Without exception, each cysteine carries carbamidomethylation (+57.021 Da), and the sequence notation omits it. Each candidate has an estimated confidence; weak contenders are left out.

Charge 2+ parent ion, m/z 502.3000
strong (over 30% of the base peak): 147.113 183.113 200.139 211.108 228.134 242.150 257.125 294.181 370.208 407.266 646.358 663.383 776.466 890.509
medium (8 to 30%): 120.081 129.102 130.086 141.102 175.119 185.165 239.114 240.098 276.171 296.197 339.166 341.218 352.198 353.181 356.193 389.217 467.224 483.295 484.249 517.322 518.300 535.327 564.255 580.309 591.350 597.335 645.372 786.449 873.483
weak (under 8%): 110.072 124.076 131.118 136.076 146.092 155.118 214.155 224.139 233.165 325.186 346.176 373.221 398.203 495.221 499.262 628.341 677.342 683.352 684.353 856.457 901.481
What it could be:
* INIQQLFK [99%]
Error: -0.8 ppm
Intensity explained: 71%
Backbone bonds with an ion: 7 of 7
Precursor neutral mass: 1002.585 Da
Ion assignments: 120.081 (Imm-F), 129.102 (y1-H2O), 130.086 (y1-NH3), 147.113 (y1), 200.139 (a2), 211.108 (b2-NH3), 214.155 (int(IQ-CO)), 228.134 (b2), 242.150 (int(IQ)), 257.125 (int(QQ)), 276.171 (y2-H2O), 294.181 (y2), 341.218 (b3), 356.193 (int(NIQ)), 370.208 (int(IQQ)), 389.217 (int(QLF)), 407.266 (y3), 483.295 (int(IQQL)), 484.249 (int(NIQQ)), 518.300 (y4-NH3), 535.327 (y4), 580.309 (b5-NH3), 597.335 (b5), 646.358 (y5-NH3), 663.383 (y5), 776.466 (y6), 873.483 (y7-NH3), 890.509 (y7)

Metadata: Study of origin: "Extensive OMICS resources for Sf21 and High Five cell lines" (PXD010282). The study's record names Spodoptera frugiperda and Trichoplusia ni. Peptides were generated by digestion with trypsin. Charge deconvolution was applied to those fragments whose charge was readable.